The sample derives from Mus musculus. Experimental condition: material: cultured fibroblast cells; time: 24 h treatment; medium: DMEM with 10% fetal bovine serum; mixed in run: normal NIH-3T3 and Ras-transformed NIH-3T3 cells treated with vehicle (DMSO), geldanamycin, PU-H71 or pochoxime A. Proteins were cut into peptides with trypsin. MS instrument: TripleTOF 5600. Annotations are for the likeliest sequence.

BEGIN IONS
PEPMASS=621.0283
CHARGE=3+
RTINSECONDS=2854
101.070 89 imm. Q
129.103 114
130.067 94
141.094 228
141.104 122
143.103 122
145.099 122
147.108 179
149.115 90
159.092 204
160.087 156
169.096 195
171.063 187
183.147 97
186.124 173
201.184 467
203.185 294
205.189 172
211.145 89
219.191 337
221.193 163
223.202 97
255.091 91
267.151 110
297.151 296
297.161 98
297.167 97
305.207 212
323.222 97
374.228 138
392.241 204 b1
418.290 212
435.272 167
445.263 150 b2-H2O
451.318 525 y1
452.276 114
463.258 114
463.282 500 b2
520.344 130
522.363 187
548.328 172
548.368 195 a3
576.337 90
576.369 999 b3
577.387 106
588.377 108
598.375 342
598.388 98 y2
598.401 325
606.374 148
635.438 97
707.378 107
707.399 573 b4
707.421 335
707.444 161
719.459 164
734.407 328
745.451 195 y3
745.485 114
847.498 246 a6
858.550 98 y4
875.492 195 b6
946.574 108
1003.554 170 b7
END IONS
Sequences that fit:
1. [iTRAQ8plex]-SALMPAQLFFK[iTRAQ8plex] (prob. 99%)
PTMs: an iTRAQ 8-plex tag on the N-terminus and an iTRAQ 8-plex tag on K11
Chemical formula: C74[13C]14H141N19[15N]2O20S
Precursor mass error: -8.7 ppm
Cleavages seen: 9 of 10
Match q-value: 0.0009
Species: Mus musculus
Neutral mass: 1860.063 Da